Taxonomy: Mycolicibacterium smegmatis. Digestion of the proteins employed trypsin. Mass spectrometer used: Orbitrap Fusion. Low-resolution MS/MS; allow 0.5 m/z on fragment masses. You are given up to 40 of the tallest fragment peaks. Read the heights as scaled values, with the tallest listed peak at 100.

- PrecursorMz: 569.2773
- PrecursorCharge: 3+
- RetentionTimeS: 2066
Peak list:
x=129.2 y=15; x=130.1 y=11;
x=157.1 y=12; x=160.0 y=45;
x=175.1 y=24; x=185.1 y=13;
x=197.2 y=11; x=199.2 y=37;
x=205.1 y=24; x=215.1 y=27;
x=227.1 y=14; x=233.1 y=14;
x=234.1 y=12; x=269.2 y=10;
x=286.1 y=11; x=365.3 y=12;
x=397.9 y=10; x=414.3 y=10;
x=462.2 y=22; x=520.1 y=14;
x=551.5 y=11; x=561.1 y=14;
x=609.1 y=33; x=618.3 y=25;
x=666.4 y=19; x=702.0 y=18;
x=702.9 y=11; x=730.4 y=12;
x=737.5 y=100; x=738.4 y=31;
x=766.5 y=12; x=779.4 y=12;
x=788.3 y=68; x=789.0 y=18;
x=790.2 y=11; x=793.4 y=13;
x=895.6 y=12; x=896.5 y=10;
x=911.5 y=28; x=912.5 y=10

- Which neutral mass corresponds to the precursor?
  That works out to 1704.810 Da: (m/z − 1.00728) × 3.

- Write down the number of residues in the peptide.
  It has 16 residues.

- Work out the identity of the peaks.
  y1-H2O = 157.1; y1 = 175.1; a2 = 205.1; b2-H2O = 215.1; b2 = 233.1; b3-H2O or y2-H2O = 286.1; y4 = 462.2; y11 2+ = 609.1; y6 = 618.3; y12 2+ or b13 2+ = 666.4; y13 2+ or b14 2+ = 702.0; y14 2+ = 737.5; b15 2+ = 766.5; y15 2+ = 788.3

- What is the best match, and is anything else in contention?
  MTAADRAELEGVSAER
Assignment confidence: firm, 99%

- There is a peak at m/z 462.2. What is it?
  m/z 462.2 = y4; the last 4 residues (SAER), charge 1+.

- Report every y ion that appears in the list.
  y1, y4, y6, y11, y14 and y15.

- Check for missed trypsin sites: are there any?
  1, C-terminal to R6.